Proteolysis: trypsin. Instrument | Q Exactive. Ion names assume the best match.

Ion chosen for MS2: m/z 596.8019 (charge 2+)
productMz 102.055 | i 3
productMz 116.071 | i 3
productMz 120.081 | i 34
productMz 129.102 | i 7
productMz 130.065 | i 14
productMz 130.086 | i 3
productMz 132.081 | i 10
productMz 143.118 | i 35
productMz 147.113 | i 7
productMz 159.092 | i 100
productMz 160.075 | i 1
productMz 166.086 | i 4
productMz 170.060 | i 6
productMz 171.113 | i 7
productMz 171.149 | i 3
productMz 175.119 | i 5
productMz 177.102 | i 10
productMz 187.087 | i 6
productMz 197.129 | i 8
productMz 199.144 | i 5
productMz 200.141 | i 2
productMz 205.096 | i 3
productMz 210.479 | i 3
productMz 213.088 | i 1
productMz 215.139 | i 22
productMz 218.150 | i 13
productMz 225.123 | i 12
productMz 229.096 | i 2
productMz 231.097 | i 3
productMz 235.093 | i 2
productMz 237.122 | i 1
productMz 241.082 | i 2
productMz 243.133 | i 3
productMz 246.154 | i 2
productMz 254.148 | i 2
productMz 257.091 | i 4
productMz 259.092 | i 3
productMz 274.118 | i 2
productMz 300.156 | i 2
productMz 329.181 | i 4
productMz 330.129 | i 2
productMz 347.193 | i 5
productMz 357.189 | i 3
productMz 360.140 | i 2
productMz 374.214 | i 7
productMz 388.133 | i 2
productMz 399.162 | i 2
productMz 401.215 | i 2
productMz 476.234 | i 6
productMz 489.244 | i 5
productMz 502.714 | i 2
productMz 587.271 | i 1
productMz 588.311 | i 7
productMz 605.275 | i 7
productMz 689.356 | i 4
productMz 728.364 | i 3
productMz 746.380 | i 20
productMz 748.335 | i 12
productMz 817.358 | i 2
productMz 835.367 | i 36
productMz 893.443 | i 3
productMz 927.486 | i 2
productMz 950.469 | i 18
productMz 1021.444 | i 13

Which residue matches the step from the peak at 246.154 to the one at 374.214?
Measured gap 128.060 versus residue mass 128.059: a match to glutamine (Q).

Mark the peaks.
175.119 is y1 +R, 246.154 is y2 +A, 374.214 is y3 +Q, 489.244 is y4 +D, 588.311 is y5 +V, 689.356 is y6 +T, 746.380 is y7 +G, 893.443 is y8 +F, 950.469 is y9 +G, 243.133 is b2 +EL, 300.156 is b3 +G, 357.189 is y3-NH3, 728.364 is y7-H2O, 225.123 is b2-H2O, 102.055 is a1, 215.139 is a2, 120.081 is imm. F

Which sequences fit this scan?
ELGFGTVDQAR [0.99]

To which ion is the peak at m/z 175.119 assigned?
That peak, m/z 175.119, is y1: the last residue (R), charge 1+.